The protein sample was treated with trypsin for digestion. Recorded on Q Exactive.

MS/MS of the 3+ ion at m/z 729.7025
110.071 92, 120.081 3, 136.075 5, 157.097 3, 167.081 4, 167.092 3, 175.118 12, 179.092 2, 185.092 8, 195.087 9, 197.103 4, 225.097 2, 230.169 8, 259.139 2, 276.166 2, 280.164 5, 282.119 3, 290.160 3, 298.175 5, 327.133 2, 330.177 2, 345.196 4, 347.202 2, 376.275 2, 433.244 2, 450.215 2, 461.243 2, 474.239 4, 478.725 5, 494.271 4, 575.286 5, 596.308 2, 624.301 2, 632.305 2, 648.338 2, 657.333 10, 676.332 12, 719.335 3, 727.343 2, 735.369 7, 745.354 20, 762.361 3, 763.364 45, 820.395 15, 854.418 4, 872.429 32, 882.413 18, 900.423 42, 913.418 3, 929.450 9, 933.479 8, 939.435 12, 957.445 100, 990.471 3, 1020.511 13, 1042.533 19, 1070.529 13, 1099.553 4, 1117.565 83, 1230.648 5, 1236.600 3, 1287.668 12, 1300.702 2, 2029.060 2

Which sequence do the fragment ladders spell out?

The precursor sits at m/z 729.7025 with charge 3+, so the neutral mass is 2186.086 Da.

y series, C-terminal residue first, counted from water plus a proton (19.018):
y1 175.118: +156.100 = R
y2 276.166: +101.048 = T
y3 347.202: +71.036 = A
y4 494.271: +147.069 = F
y5 657.333: +163.062 = Y
y6 820.395: +163.062 = Y
y7 933.479: +113.084 = L/I
y8 1020.511: +87.032 = S
y9 1117.565: +97.054 = P
y10 1230.648: +113.083 = L/I
y11 1287.668: +57.020 = G
End of the y ladder to MH+: 899.42 = a gap of unknown composition

b ladder, starting at 1.007 for a proton, read from the N-terminus:
b1 345.196: +344.189 = D with the terminal +229.16
b2 474.239: +129.043 = E
b3 575.286: +101.047 = T
b4 676.332: +101.046 = T
b5 763.364: +87.032 = S
b6 900.423: +137.059 = H
b7 957.445: +57.022 = G
b8 1070.529: +113.084 = L/I

The assignment is [+229.1629]-DETTSHGLPSIYYFATR, and calculation gives its mass as 2186.085 Da. Note that the steps do not separate L from I.

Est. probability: 0.99
Interpreted peaks: H immonium = 110.071; F immonium = 120.081; Y immonium = 136.075; int. PS-CO = 157.097; int. PS-H2O = 167.081; int. HG-CO = 167.092; y1 = 175.118; int. PS = 185.092; int. HG = 195.087; int. SH-CO = 197.103; int. SH = 225.097; cleaved tag = 230.169; y2-NH3 = 259.139; y2 = 276.166; int. LPS-H2O = 280.164; int. SHG = 282.119; int. LPS = 298.175; int. YY = 327.133; y3-NH3 = 330.177; b1 = 345.196; y3 = 347.202; b2 = 474.239; y4 = 494.271; b3 = 575.286; int. PSIYY = 624.301; a4 = 648.338; y5 = 657.333; b4 = 676.332; a5 = 735.369; b5-H2O = 745.354; b5 = 763.364; y6 = 820.395; a6 = 872.429; b6-H2O = 882.413; b6 = 900.423; a7 = 929.450; y7 = 933.479; b7-H2O = 939.435; b7 = 957.445; y8 = 1020.511; a8 = 1042.533; b8 = 1070.529; y9-H2O = 1099.553; y9 = 1117.565; y10 = 1230.648; b10-H2O = 1236.600; y11 = 1287.668